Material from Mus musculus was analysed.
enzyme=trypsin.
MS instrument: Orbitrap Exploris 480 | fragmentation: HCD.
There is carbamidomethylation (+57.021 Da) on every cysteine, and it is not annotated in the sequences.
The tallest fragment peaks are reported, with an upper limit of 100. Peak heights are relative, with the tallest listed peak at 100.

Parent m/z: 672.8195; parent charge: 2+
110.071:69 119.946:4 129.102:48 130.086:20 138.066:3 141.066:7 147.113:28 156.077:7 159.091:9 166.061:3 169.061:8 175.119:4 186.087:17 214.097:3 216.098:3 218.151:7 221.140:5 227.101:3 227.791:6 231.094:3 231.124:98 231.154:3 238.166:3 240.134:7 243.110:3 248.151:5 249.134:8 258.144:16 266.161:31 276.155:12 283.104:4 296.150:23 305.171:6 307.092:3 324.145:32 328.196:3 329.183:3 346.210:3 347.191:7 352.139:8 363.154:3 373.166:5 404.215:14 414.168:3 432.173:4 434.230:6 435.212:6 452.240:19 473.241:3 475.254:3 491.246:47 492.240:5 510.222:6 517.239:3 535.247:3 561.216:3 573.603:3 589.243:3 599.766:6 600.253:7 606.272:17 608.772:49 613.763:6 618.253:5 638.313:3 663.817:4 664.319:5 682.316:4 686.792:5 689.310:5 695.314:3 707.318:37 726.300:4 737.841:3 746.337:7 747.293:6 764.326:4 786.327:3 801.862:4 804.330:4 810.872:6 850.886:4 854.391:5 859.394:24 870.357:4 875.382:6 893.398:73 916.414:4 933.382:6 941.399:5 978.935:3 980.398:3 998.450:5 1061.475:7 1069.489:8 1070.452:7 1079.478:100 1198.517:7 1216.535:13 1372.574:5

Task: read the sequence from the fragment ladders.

Precursor neutral mass is 1343.624 Da (m/z 672.8195, charge state 2+).

Starting from water plus a proton (19.018), the y series reads from the C-terminus:
y1 147.113: +128.095 = K
y2 276.155: +129.042 = E
y3 347.191: +71.036 = A
y4 404.215: +57.024 = G
y5 491.246: +87.031 = S
y6 606.272: +115.026 = D
y7 707.318: +101.046 = T
y8 893.398: +186.080 = W
y9 1079.478: +186.080 = W
y10 1216.535: +137.057 = H
How far from the last y ion to MH+? 128.10 = K

b ions in order from the N-terminus, measured from a proton (1.007):
b2 266.161: +265.154 = a gap consistent with H + K
b3 452.240: +186.079 = W
b4 638.313: +186.073 = W
b6 854.391: +216.078 = a gap consistent with D + T, or E + S
b8 998.450: +144.059 = a gap consistent with G + S
b9 1069.489: +71.039 = A
b10 1198.517: +129.028 = E
From: last b ion; to: whole peptide (MH+ - H2O); difference: 128.10 = K

The peptide that matches is KHWWTDSGAEK, with a calculated mass of 1343.626 Da.

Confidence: 0.99
Assigned peaks:
imm(H): 110.071
y1-H2O: 129.102
y1-NH3: 130.086
y1: 147.113
imm(W): 159.091
internal SGA: 216.098
a2: 238.166
b2-H2O: 248.151
b2-NH3: 249.134
y2-H2O: 258.144
b2: 266.161
y2: 276.155
internal HW-CO: 296.150
internal HW: 324.145
y3-H2O: 329.183
y3: 347.191
internal WW: 373.166
y4: 404.215
b3-H2O: 434.230
b3-NH3: 435.212
b3: 452.240
y5: 491.246
internal HWW: 510.222
b9++: 535.247
y6-NH3: 589.243
b10++: 599.766
y10-NH3++: 600.253
y6: 606.272
y10++: 608.772
b4: 638.313
precursor-H2O++: 663.817
precursor-H2O++ isotope: 664.319
y7-H2O: 689.310
y7: 707.318
b6: 854.391
y8-H2O: 875.382
y8: 893.398
b8: 998.450
y9-H2O: 1061.475
b9: 1069.489
y9: 1079.478
b10: 1198.517
y10: 1216.535
Another precursor seems to contribute: ANNPEQNRLSECEEQAK [z=3] - b2 186.087, y2 218.151, y3 346.210, y4 475.254, y6 764.326, y8 980.398